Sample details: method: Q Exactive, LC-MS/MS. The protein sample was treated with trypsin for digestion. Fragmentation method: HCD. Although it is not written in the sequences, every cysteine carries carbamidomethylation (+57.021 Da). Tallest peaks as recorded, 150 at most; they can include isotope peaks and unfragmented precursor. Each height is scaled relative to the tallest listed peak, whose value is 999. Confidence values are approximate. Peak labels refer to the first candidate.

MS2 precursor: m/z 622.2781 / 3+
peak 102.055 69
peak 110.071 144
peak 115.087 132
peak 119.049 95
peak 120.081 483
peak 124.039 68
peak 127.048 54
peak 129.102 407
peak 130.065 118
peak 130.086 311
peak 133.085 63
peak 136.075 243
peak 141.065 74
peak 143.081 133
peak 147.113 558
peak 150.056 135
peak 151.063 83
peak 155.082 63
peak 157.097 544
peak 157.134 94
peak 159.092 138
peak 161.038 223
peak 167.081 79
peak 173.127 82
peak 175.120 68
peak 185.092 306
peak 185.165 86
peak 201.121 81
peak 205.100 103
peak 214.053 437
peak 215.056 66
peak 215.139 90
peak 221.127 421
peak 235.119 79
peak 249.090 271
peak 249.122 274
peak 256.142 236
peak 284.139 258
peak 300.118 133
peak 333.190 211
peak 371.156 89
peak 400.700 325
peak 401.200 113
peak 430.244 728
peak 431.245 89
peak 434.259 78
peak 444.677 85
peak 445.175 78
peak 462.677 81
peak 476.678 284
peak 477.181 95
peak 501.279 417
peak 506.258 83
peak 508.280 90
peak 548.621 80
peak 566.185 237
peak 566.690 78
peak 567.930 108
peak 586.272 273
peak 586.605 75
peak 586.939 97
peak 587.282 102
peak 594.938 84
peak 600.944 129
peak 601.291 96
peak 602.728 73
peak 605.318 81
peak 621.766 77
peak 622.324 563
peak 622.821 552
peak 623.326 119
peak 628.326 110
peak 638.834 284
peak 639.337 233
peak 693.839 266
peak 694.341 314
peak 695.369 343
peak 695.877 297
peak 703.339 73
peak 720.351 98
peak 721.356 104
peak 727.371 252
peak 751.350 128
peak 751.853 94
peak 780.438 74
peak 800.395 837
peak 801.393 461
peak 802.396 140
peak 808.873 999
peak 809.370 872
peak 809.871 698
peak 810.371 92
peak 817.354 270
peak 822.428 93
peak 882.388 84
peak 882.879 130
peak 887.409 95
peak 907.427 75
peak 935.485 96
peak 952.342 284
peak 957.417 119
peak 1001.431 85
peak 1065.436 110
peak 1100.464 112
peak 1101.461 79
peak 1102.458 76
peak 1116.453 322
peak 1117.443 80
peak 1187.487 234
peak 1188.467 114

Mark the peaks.
| m/z | ion |
|---|---|
| 147.113 | y1 +K |
| 333.190 | y2 +W |
| 430.244 | y3 +P |
| 501.279 | y4 +A |
| 703.339 | y6 +SD |
| 800.395 | y7 +P |
| 400.700 | y7^2+ |
| 628.326 | y11^2+ |
| 693.839 | y12^2+ +M |
| 751.350 | y13^2+ +D |
| 808.873 | y14^2+ +D |
| 882.388 | y15^2+ +M[+15.9949] |
| 249.090 | b2 +TM[+15.9949] |
| 952.342 | b8 |
| 476.678 | b8^2+ |
| 1065.436 | b9 +I |
| 129.102 | y1-H2O |
| 130.086 | y1-NH3 |
| 185.092 | b2-CH4SO |
| 300.118 | b3-CH4SO |
| 1001.431 | b9-CH4SO |
| 600.944 | precursor-CH4SO^3+ |
| 371.156 | internal PSDA |
| 102.055 | immonium E |
| 159.092 | immonium W |
| 401.200 | y7^2+ 13C |
| 431.245 | y3 13C |
| 477.181 | b8^2+ 13C |
| 694.341 | y12^2+ 13C |
| 751.853 | y13^2+ 13C |
| 801.393 | y7 13C |
| 802.396 | y7 13C2 |
| 809.370 | y14^2+ 13C |
| 809.871 | y14^2+ 13C2 |
| 810.371 | y14^2+ 13C3 |

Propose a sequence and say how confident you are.
TM[+15.9949]DDMGREIPSDAPWK - high

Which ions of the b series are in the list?
b2, b8 and b9.

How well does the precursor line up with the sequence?
Error -0.4 ppm vs. calculated m/z 622.2783.

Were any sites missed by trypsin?
1 (after R7).